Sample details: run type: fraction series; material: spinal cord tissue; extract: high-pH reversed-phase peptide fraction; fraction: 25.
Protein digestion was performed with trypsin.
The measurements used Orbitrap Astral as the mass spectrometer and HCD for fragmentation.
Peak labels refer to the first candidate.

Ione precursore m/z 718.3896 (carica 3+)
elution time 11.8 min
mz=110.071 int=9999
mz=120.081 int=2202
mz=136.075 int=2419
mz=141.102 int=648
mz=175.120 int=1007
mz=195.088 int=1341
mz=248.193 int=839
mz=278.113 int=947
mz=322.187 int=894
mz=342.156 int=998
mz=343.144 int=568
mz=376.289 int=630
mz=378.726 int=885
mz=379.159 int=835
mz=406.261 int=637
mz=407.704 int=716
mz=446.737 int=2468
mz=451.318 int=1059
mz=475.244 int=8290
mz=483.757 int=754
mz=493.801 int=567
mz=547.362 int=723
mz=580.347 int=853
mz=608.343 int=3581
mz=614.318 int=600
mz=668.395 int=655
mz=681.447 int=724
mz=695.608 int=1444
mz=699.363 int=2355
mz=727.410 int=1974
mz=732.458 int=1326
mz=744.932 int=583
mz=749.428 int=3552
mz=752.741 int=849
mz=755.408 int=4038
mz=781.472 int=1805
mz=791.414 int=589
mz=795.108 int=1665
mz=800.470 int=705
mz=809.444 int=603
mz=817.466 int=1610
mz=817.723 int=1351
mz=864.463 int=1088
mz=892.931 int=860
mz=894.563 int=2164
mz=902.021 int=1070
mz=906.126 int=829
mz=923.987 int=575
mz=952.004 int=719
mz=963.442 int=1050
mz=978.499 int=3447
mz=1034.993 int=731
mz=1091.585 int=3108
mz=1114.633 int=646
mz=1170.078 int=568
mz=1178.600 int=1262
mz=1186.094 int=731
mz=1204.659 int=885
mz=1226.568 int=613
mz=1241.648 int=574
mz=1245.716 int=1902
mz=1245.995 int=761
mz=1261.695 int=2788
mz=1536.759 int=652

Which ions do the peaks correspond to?
175.120 y1+
322.187 y2+
749.428 y7+
864.463 y8+
978.499 y9+
1091.585 y10+
1204.659 y11+
1261.695 y12+
406.261 b1+
608.343 b3+
755.408 b4+
446.737 b5++
475.244 b6++
580.347 a3+
727.410 a4+
195.088 int(HG)
342.156 int(FHG)
110.071 imm H
120.081 imm F

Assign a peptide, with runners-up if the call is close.
[+304.2071]-TMAFHGLLNDGTVGIFR (prob. 99%)